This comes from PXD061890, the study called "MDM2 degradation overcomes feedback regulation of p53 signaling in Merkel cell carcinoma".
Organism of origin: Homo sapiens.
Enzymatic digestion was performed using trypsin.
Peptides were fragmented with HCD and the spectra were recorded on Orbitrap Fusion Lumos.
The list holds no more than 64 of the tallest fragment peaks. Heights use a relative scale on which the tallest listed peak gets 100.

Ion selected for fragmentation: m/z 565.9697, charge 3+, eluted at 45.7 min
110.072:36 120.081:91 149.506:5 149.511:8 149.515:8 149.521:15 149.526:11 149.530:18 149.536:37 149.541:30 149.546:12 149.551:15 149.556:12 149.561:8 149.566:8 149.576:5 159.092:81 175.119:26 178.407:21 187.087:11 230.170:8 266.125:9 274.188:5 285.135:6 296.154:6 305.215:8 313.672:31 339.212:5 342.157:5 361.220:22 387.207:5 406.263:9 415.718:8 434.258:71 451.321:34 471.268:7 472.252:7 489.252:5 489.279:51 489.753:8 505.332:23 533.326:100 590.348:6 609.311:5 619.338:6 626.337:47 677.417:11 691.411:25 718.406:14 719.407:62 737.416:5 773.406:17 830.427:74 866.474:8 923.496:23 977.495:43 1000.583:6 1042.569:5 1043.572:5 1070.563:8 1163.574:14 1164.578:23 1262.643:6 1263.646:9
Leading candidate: [TMTpro]-EVWFGFHQSVR
ID confidence: confident, 99%
Modifications: a TMTpro tag on the N-terminus; Monoisotopic mass: 1694.8854 Da; Bonds covered: 10 of 10; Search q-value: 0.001; Observed mass: 1694.887 Da; Residues the ladder does not order: none
Annotation: 110.07 imm(H), 120.08 imm(F), 159.09 imm(W), 175.12 y1, 266.13 int. HQ, 274.19 y2, 285.14 int. FH, 305.22 tag ion, 313.67 y5^2, 342.16 int. GFH, 361.22 y3, 387.21 y6^2, 406.26 a1, 415.72 y7^2, 434.26 b1, 471.27 y4-H2O, 472.25 y4-NH3, 489.25 y8^2, 489.28 y4, 505.33 a2, 533.33 b2, 609.31 y5-NH3, 626.34 y5, 691.41 a3, 719.41 b3, 773.41 y6, 830.43 y7, 866.47 b4, 923.50 b5, 977.50 y8, 1042.57 a6, 1043.57 a6 13C, 1070.56 b6, 1163.57 y9, 1262.64 y10